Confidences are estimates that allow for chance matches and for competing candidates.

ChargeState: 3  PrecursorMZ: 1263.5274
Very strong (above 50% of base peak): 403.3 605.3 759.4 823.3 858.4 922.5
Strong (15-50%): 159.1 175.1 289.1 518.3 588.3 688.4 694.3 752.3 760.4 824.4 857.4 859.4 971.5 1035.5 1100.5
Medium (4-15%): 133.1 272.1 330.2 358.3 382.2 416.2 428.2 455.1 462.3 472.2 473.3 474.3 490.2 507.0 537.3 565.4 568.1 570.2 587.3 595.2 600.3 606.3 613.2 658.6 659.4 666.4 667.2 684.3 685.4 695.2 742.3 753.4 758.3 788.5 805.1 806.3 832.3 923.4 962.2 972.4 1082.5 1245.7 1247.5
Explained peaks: 175.1 (y1+) | 289.1 (y2+) | 403.3 (y3+) | 518.3 (y4+) | 605.3 (y5+) | 752.3 (y6+) | 823.3 (y7+) | 922.5 (y8+) | 1035.5 (y9+) | 428.2 (b4+) | 565.4 (b5+) | 694.3 (b6+) | 857.4 (b7+) | 971.5 (b9+) | 1100.5 (b10+) | 1247.5 (b11+) | 962.2 (b16++) | 587.3 (y5-H2O+) | 588.3 (y5-NH3+) | 1082.5 (b10-H2O+) | 537.3 (a5+) | 666.4 (a6+) | 159.1 (Imm-W) | 606.3 (y5+ iso1) | 695.2 (b6+ iso1) | 753.4 (y6+ iso1) | 824.4 (y7+ iso1) | 923.4 (y8+ iso1) | 972.4 (b9+ iso1)
Candidate: VVNDHEYGGEFWC[+57.0215]QNSDVQGGSC[+57.0215]QIVAM[+15.9949]SDNNR 99%
Chemical formula: C155H230N48O58S3 | Monoisotopic mass: 3787.5686 Da | Bond coverage: 17 of 32 | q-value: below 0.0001 | Species: Salmonella phage

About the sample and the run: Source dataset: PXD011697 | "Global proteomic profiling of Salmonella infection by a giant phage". This one is from Salmonella phage SPN3US. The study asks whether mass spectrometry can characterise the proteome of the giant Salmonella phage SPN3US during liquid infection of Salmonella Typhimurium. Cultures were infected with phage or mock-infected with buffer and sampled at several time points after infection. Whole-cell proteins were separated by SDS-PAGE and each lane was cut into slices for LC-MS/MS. Conditions of this sample: material: cells; medium: M9CA medium with glucose. Protease: trypsin. Instrument for these spectra: Orbitrap Fusion Lumos. Fragment masses are of low resolution, good to about 0.5 m/z.